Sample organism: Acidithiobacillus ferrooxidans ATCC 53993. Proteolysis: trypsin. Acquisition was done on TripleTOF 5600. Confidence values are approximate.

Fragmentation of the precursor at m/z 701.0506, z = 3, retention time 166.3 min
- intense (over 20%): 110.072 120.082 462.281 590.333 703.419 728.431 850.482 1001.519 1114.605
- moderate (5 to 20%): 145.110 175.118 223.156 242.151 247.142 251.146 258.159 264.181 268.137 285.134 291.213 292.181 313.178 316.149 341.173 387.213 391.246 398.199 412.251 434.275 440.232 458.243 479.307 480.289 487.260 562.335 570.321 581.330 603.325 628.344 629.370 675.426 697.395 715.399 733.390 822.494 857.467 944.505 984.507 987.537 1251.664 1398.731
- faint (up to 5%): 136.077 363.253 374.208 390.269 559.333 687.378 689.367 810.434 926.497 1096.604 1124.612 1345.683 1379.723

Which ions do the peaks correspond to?
175.118 is y1, 374.208 is y3, 629.370 is y6, 728.431 is y7, 857.467 is y8, 944.505 is y9, 1001.519 is y10, 1114.605 is y11, 1251.664 is y12, 1398.731 is y13, 292.181 is b1, 391.246 is b2, 462.281 is b3, 590.333 is b4, 703.419 is b5, 850.482 is b6, 987.537 is b7, 926.497 is y9-H2O, 984.507 is y10-NH3, 1096.604 is y11-H2O, 570.321 is b9-H2O^2+, 264.181 is a1, 363.253 is a2, 434.275 is a3, 562.335 is a4, 675.426 is a5, 822.494 is a6, 251.146 is int(HL), 316.149 is int(SEV), 412.251 is int(VAQL), 110.072 is H immonium, 120.082 is F immonium

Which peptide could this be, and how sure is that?
1. (+144.10)-FVAQLFHLGSEVAALQAR - 0.99